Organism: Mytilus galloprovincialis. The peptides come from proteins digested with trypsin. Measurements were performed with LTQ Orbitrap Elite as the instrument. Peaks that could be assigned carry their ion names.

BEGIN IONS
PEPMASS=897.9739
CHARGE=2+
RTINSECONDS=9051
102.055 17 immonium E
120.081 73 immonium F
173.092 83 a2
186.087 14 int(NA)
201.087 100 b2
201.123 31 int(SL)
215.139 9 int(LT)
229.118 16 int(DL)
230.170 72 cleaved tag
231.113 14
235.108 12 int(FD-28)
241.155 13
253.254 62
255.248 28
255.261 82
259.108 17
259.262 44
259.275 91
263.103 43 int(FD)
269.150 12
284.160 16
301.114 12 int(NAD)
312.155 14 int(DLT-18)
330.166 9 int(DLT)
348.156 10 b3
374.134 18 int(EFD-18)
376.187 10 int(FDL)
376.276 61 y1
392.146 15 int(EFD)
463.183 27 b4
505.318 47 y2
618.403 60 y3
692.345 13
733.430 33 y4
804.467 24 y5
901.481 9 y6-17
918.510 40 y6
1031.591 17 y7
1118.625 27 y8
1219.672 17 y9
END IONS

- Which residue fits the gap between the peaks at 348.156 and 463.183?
  Peak-to-peak difference 115.027; matches aspartate (D), residue mass 115.027.

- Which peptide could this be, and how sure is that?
  1. AEFDLTSLNADLEK[+229.1629] (confidence 0.99)

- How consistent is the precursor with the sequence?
  The calculated m/z is 897.9698, so the error is +4.6 ppm.

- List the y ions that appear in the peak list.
  y1, y2, y3, y4, y5, y6, y7, y8 and y9.

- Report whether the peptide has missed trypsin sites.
  None.